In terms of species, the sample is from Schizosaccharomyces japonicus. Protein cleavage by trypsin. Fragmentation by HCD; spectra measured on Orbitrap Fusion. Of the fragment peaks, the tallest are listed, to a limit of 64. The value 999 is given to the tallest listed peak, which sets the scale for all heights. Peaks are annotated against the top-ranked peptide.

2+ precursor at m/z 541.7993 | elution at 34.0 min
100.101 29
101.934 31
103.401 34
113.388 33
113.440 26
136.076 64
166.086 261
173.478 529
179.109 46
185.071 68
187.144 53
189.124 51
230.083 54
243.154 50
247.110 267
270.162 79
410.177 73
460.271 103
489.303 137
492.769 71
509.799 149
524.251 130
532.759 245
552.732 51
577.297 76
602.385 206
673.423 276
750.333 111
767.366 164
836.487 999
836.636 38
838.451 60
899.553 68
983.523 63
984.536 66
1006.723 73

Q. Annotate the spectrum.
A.
ion	m/z
imm Y	136.076
b2	247.110
b3	410.177
y4	489.303
parent-CH4SO^2	509.799
y5	602.385
y6	673.423
y7	836.487
y8	983.523

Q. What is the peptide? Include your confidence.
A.
- VM[Oxidation]YALTQIK - 99%

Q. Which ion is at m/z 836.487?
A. That's y7 at m/z 836.487, in other words the last 7 residues (YALTQIK), charge 1+.

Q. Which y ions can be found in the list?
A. y4, y5, y6, y7 and y8.